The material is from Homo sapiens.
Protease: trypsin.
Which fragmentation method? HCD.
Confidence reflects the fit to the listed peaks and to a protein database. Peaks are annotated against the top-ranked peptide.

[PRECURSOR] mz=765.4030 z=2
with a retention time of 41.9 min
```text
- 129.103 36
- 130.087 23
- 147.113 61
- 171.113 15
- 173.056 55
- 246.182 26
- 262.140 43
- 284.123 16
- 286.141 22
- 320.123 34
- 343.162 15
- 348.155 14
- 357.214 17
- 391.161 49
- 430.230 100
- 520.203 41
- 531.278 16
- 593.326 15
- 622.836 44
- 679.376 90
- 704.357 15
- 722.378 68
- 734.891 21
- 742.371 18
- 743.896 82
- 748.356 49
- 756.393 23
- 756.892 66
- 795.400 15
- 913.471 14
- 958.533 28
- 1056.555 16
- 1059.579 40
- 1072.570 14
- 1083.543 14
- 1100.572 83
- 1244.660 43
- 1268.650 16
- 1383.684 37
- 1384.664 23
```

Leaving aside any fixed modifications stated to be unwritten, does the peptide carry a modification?
Yes. Mods: carbamylation on the N-terminus.

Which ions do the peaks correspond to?
y1+ +K: 147.113
y2+ +D: 262.140
y4+ +PA: 430.230
y5+ +T: 531.278
y9+: 958.533
y10+ +T: 1059.579
y12+ +GQ: 1244.660
y12++: 622.836
y13++ +L: 679.376
b1+ +(+43.01)-E: 173.056
b2+ +L: 286.141
b3+ +G: 343.162
b10+: 1100.572
b12+ +PA: 1268.650
b13+ +D: 1383.684
y1-H2O+: 129.103
y1-NH3+: 130.087
b10-NH3+: 1083.543
a10+: 1072.570
p-H2O++: 756.393
p-NH3++: 756.892
internal LG: 171.113
internal PAD: 284.123

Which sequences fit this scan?
  (+43.01)-ELGQTGTRLTPADK: 0.99